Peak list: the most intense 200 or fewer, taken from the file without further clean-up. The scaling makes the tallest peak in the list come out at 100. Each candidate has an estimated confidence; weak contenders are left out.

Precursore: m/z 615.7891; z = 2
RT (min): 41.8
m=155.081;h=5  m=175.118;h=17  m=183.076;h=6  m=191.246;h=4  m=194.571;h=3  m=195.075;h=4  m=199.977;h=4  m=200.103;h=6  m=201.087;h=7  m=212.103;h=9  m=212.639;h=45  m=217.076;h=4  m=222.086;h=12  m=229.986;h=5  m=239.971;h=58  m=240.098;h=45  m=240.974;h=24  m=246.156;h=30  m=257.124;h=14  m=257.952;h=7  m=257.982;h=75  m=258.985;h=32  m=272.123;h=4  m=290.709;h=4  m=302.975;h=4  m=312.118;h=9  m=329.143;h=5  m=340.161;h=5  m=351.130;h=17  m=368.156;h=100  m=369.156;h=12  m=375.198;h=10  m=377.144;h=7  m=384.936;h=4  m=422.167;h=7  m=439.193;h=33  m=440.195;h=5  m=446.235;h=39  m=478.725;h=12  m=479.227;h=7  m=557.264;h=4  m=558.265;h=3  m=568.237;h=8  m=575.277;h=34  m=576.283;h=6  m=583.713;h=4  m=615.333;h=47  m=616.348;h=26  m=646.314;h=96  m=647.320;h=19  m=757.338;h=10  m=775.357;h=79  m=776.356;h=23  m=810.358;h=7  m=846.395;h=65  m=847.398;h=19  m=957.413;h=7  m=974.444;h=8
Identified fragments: 175.118 = y1 | 183.076 = internal AE-H2O | 200.103 = internal QA | 201.087 = internal AE | 240.098 = b2-NH3 | 246.156 = y2 | 257.124 = b2 | 272.123 = internal AEA | 329.143 = internal QAE | 368.156 = b3-NH3 | 369.156 = b3-NH3+i | 375.198 = y3 | 439.193 = b4-NH3 | 440.195 = b4-NH3+i | 446.235 = y4 | 478.725 = y9-H2O²⁺ | 479.227 = y9-H2O²⁺+i | 557.264 = y5-H2O | 568.237 = b5-NH3 | 575.277 = y5 | 576.283 = y5+i | 646.314 = y6 | 647.320 = y6+i | 775.357 = y7 | 776.356 = y7+i | 846.395 = y8 | 847.398 = y8+i | 974.444 = y9
Best hit: QQQAEAEAEAR, confident, 99%
Calculated monoisotopic mass: 1229.5636 Da; Precursor error: +0.0 ppm; Cleavages seen: 9 of 10; From protein: Uncharacterized protein (CHLRE_12g551100v5, A0A2K3D656); Taxon: Chlamydomonas reinhardtii; Neutral mass: 1229.564 Da

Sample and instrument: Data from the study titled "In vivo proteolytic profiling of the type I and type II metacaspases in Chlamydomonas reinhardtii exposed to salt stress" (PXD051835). The origin of the sample is Chlamydomonas reinhardtii. Sample conditions: material: cells; extract: N-terminal peptides enriched by strong cation exchange; mix: wild type (light label) and metacaspase mutant (heavy label). Digestion protease: trypsin. These are HCD spectra acquired on Q Exactive HF.